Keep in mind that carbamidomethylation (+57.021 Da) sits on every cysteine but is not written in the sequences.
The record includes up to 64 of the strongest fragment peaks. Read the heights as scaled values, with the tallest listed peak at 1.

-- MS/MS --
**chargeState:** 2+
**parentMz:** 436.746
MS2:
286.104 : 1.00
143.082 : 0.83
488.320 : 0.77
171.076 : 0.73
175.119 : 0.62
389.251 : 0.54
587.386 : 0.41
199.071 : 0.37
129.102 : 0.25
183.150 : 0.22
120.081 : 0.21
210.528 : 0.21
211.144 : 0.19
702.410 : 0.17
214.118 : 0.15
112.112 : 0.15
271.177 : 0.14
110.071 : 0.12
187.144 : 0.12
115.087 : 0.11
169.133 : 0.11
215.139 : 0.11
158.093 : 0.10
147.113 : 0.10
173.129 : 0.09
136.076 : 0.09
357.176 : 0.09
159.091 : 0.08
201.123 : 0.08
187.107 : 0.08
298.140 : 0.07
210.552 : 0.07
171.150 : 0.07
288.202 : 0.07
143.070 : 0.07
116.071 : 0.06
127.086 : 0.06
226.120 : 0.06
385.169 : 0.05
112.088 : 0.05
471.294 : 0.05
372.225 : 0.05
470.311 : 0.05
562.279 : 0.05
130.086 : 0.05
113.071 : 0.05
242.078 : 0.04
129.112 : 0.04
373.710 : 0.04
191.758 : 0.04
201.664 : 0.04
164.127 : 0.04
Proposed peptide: (+26.02)-SGDVVTIR (0.90)
PTMs: an acetaldehyde adduct on the N-terminus
Monoisotopic mass: 871.4763 Da
Matched intensity: 65%
Cleavages seen: 6 of 7
From protein: Small ribosomal subunit protein uS4 (rpsD, Q0K644)
Residues: 140-147
Organism: Cupriavidus necator
Measured neutral mass: 871.477 Da
Fragment assignments: 112.088 [immonium R-NH3], 143.082 [a2], 158.093 [y1-NH3], 171.076 [b2], 173.129 [internal VT-CO], 175.119 [y1], 187.144 [internal TI-CO], 201.123 [internal VT], 215.139 [internal TI], 271.177 [y2-NH3], 286.104 [b3], 288.202 [y2], 357.176 [a4], 372.225 [y3-NH3], 385.169 [b4], 389.251 [y3], 470.311 [y4-H2O], 471.294 [y4-NH3], 488.320 [y4], 587.386 [y5], 702.410 [y6]

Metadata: In terms of species, the sample is from Cupriavidus necator H16. Sample details: strain: Re2058/pCB113 (derived from H16); material: promoter pull-down eluate from crude protein extract; medium: mineral salts medium with canola oil and urea; treatment: promoter DNA pull-down. The digestion used trypsin. Source instrument: Q Exactive HF. Multiply charged fragments may be listed at their singly charged m/z, since the data were charge-deconvoluted.